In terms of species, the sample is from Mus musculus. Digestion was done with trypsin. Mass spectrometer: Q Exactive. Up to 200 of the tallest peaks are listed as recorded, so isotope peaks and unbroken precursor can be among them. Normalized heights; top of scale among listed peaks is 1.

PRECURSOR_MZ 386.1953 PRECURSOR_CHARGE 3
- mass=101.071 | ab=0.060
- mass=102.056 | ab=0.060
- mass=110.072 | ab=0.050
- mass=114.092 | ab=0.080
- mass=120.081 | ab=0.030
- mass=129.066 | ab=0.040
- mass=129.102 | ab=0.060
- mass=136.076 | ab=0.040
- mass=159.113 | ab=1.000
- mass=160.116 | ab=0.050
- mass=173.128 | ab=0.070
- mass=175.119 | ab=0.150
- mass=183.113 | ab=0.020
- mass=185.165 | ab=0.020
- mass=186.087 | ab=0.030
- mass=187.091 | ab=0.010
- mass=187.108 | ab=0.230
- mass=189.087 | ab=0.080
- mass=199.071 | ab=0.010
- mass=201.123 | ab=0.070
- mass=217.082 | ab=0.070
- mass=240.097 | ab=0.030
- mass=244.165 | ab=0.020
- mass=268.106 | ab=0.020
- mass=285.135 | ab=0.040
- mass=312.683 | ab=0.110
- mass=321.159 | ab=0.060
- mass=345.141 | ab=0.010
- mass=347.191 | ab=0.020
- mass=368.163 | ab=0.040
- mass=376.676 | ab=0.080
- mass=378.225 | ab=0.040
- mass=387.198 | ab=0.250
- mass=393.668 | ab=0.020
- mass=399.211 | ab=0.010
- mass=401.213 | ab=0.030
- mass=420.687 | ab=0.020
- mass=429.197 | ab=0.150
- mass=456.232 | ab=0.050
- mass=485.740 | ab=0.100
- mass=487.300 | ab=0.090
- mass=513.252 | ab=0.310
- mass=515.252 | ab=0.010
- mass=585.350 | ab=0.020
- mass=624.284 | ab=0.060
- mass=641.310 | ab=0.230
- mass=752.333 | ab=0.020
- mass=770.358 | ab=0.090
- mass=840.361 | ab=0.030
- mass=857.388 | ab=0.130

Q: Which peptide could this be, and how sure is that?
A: SVLSEQGGSHR (confident)

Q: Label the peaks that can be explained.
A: 101.071 -> Imm-Q, 102.056 -> Imm-E, 110.072 -> Imm-H, 159.113 -> a2+, 160.116 -> a2+ 13C, 173.128 -> internal LS-CO, 175.119 -> y1+, 183.113 -> internal LS-H2O, 186.087 -> internal QG, 187.091 -> internal QG 13C, 187.108 -> b2+, 189.087 -> internal SE-CO, 199.071 -> internal SE-H2O, 201.123 -> internal LS, 217.082 -> internal SE, 321.159 -> y6++, 345.141 -> internal SEQ, 376.676 -> y7-H2O++, 399.211 -> y3+, 420.687 -> y8-NH3++, 429.197 -> y8++, 456.232 -> y4+, 485.740 -> y9++, 513.252 -> y5+, 624.284 -> y6-NH3+, 641.310 -> y6+, 770.358 -> y7+, 840.361 -> y8-NH3+, 857.388 -> y8+

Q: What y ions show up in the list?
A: y1, y3, y4, y5, y6, y7, y8 and y9.